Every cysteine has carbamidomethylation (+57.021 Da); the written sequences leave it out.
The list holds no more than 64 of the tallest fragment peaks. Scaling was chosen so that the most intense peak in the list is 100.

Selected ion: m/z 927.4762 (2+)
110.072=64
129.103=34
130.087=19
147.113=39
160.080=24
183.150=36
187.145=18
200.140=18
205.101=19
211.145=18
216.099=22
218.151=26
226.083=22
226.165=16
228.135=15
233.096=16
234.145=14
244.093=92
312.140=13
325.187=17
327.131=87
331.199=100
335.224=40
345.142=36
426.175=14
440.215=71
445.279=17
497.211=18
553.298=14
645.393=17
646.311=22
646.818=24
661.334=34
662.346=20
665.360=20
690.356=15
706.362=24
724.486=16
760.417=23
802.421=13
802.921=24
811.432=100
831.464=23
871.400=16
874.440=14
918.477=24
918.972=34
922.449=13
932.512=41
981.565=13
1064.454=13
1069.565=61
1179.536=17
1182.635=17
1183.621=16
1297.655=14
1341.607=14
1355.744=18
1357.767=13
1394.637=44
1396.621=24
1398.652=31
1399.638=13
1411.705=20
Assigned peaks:
147.113,y(1) +K
218.151,y(2) +A
445.279,y(4) +NL
645.393,y(6) +SL
760.417,y(7) +D
831.464,y(8) +A
932.512,y(9) +T
1069.565,y(10) +H
1182.635,y(11) +L
1297.655,y(12) +D
1411.705,y(13) +N
706.362,y(13)++
811.432,y(15)++ +PI
233.096,b(2) +MT
922.449,b(8)
129.103,y(1)-H2O
130.087,y(1)-NH3
200.140,y(2)-H2O
802.421,y(15)-H2O++
802.921,y(15)-NH3++
312.140,b(3)-H2O
205.101,a(2)
918.477,precursor-H2O++
918.972,precursor-NH3++
325.187,int(PIN)
440.215,int(PIND)
553.298,int(PINDL)
690.356,int(PINDLH)
110.072,immonium H
Suggested sequence: MTPINDLHTADSLNLAK
Confidence in the match: almost certain, 99%
Modified residues: none; Formula: C79H132N22O27S; Calculated monoisotopic mass: 1852.9353 Da; Error: +1.4 ppm; Intensity explained: 46%; Bonds covered: 12 of 16; From protein: Beta-adducin (ADD2, P35612); Precursor neutral mass: 1852.938 Da; Order taken from the database: M1-T2, P3-I4, S12-L13, N14-L15

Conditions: Sample origin: Homo sapiens. The sample: material: cultured cells; method: SILAC triplex (light, medium, heavy), Q Exactive HCD DDA; mixed cell types: embryonic stem cells, embryonic stem cell-derived MSC, bone marrow-derived MSC; extract: cytosolic protein fraction; fraction: 4. Precursor fragmentation: HCD.